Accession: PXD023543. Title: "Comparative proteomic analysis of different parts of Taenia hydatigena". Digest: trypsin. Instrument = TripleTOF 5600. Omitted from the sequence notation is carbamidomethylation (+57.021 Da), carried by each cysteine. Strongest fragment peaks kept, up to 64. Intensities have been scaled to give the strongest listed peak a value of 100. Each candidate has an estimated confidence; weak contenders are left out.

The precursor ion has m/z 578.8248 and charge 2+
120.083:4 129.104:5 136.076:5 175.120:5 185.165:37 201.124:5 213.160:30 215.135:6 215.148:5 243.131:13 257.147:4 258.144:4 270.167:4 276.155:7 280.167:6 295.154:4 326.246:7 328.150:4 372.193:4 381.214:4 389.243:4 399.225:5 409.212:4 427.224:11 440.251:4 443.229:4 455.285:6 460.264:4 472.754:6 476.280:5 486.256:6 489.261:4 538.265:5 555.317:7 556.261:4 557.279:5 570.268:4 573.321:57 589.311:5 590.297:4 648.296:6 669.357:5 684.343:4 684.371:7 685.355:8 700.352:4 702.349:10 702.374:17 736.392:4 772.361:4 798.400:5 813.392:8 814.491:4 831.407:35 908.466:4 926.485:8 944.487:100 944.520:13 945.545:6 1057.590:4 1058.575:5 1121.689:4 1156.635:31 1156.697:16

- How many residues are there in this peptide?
  Residues: 10.

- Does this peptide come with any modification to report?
  No.

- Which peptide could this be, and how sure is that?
  VILEEPSLEK
Confidence: firm

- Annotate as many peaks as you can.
  276.155 is y2 +EK; 389.243 is y3 +L; 476.280 is y4 +S; 573.321 is y5 +P; 702.374 is y6 +E; 831.407 is y7 +E; 944.487 is y8 +L; 472.754 is y8^2; 1057.590 is y9 +I; 213.160 is b2 +VI; 326.246 is b3 +L; 455.285 is b4 +E; 129.104 is y1-H2O; 258.144 is y2-H2O; 555.317 is y5-H2O; 684.343 is y6-H2O; 813.392 is y7-H2O; 926.485 is y8-H2O; 185.165 is a2; 201.124 is internal SL

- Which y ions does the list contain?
  y2, y3, y4, y5, y6, y7, y8 and y9.

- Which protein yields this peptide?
  Fimbrin (TcWFU_009095, A0ABR4QU05, Taenia crassiceps), residues 293 to 302 (not unique: other genes encoding it, 2).